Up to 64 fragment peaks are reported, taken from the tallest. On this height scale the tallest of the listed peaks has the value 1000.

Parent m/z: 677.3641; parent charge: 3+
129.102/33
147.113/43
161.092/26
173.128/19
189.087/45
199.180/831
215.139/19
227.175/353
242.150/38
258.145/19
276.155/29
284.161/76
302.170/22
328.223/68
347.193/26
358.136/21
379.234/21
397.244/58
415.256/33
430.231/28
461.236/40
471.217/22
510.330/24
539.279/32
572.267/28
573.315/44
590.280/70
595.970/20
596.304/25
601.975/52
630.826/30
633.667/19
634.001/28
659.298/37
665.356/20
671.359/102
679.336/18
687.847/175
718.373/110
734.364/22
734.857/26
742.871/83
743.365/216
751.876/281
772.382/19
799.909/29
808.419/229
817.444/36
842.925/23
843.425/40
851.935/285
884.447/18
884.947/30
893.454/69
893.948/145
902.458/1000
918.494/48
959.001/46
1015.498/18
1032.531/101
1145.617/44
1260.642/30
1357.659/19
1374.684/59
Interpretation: LITSLQNDINTVKENAEK - 0.99
PTMs: none | Chemical formula: C86H148N24O32 | Theoretical neutral mass: 2029.0691 Da | Intensity explained: 94% | Cleavages seen: 17 of 17 | Precursor neutral mass: 2029.070 Da | Order taken from the database: none
Identified fragments:
129.102/33 y1-18
147.113/43 y1
161.092/26 internal TS-28
173.128/19 n/a
189.087/45 internal TS
199.180/831 a2
215.139/19 internal IT
227.175/353 b2
242.150/38 internal LQ
258.145/19 y2-18
276.155/29 y2
284.161/76 internal ITS-18
302.170/22 internal ITS
328.223/68 b3
347.193/26 y3
358.136/21 internal QND
379.234/21 n/a
397.244/58 b4-18
415.256/33 b4
430.231/28 internal TSLQ
461.236/40 y4
471.217/22 internal LQND
510.330/24 b5-18
539.279/32 n/a
572.267/28 y5-18
573.315/44 y10^2+
590.280/70 y5
595.970/20 n/a
596.304/25 n/a
601.975/52 y16^3+
630.826/30 y11^2+
633.667/19 n/a
634.001/28 n/a
659.298/37 n/a
665.356/20 n/a
671.359/102 p-18^3+
679.336/18 y12-17^2+
687.847/175 y12^2+
718.373/110 y6
734.364/22 n/a
734.857/26 n/a
742.871/83 y13-18^2+
743.365/216 y13-17^2+
751.876/281 y13^2+
772.382/19 n/a
799.909/29 y14-17^2+
808.419/229 y14^2+
817.444/36 y7
842.925/23 y15-18^2+
843.425/40 y15-17^2+
851.935/285 y15^2+
884.447/18 n/a
884.947/30 n/a
893.454/69 y16-18^2+
893.948/145 y16-17^2+
902.458/1000 y16^2+
918.494/48 y8
959.001/46 y17^2+
1015.498/18 y9-17
1032.531/101 y9
1145.617/44 y10
1260.642/30 y11
1357.659/19 y12-17
1374.684/59 y12

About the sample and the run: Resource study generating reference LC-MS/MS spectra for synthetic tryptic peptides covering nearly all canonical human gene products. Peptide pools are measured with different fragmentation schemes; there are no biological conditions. Conditions of this sample: run type: standard. Fragmentation by HCD. The peptides are synthetic standards.